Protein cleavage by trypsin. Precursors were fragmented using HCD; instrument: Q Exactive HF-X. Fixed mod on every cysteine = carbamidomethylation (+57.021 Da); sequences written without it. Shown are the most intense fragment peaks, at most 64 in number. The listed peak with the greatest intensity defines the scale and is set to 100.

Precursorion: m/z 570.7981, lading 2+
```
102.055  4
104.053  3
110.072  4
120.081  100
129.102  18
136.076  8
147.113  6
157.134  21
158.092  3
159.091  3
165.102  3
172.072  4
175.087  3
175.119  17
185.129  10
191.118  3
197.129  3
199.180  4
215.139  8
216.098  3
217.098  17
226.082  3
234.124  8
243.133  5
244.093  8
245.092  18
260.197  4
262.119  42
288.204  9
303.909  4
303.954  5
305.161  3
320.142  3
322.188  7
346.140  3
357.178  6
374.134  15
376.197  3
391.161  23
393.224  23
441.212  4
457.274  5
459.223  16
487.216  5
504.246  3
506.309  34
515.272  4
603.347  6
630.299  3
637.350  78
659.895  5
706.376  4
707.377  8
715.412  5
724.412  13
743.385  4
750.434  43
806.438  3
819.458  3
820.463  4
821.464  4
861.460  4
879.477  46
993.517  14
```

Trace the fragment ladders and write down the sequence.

Neutral mass 1139.582 Da (precursor m/z 570.7981, 2+).

From the C-terminus, the y series, with water plus one proton (19.018) as its origin:
y1 175.119: +156.101 = R
y2 322.188: +147.069 = F
y3 393.224: +71.036 = A
y4 506.309: +113.085 = L/I
y5 637.350: +131.041 = M
y6 750.434: +113.084 = L/I
y7 879.477: +129.043 = E
y8 993.517: +114.040 = N
From the final y ion to the full peptide (MH+): 147.07 = F

Take a proton (1.007) as the start and read the b series from the N-terminus:
b2 262.119: +261.112 = possibly F + N
b3 391.161: +129.042 = E
b4 504.246: +113.085 = L/I

The matching sequence is FNELMIAFR, which has a calculated mass of 1139.580 Da. Note that the steps do not separate L from I.

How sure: very strong, 99%
Peaks accounted for: 120.081 -> imm(F), 637.350 -> y5, 879.477 -> y7, 750.434 -> y6, 262.119 -> b2, 506.309 -> y4, 391.161 -> b3, 393.224 -> y3, 157.134 -> IA-CO internal, 245.092 -> b2-NH3, 175.119 -> y1, 374.134 -> b3-NH3, 993.517 -> y8, 185.129 -> IA internal, 244.093 -> NE internal, 234.124 -> a2, 215.139 -> EL-CO internal, 322.188 -> y2, 357.178 -> NEL internal, 243.133 -> EL internal, 487.216 -> b4-NH3, 102.055 -> imm(E), 861.460 -> y7-H2O, 226.082 -> NE-H2O internal, 104.053 -> imm(M), 216.098 -> NE-CO internal, 504.246 -> b4, 158.092 -> y1-NH3, 305.161 -> y2-NH3, 376.197 -> y3-NH3